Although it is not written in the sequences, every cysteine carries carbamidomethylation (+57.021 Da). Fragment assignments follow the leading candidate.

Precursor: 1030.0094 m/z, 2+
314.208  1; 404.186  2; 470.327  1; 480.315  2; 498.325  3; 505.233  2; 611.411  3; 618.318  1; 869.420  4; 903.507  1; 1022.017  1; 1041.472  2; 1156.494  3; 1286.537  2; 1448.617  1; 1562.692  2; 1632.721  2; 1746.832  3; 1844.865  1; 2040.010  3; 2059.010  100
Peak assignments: y4 at 404.186; y5 +T at 505.233; y6 +L at 618.318; y9 +GGH at 869.420; y11 +GD at 1041.472; y12 +D at 1156.494; y14 +YE at 1448.617; y16 +AI at 1632.721; y18 +VI at 1844.865; b3 +ITV at 314.208; b5 +IA at 498.325; b6 +I at 611.411; b8 +YE at 903.507; b5-H2O at 480.315; precursor at 2059.010
Suggested sequence: ITVIAIYEDGDGGHLTGN[+0.9840]GR - fairly high
Molecular formula: C88H139N25O32 | Calculated monoisotopic mass: 2058.0018 Da | Cleavages seen: 11 of 19 | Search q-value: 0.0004 | Protein: Collagen alpha-1(XII) chain (Col12a1, Q60847) | Protein positions: 2095-2114 | Measured neutral mass: 2058.004 Da | Residues the ladder does not order: I1-T2, Y7-E8, G10-D11, G12-H14, G17-R20

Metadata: Sample source (organism): Mus musculus. Recorded for this sample: material: sperm from caudal epididymis; time: 8 weeks old; multiplexed genotypes: Tmem232 knockout and wild type. Proteins were proteolysed with trypsin. MS/MS acquired on timsTOF Pro. These are deconvoluted peaks, so an ion of higher charge, the precursor included, can appear at its 1+ m/z.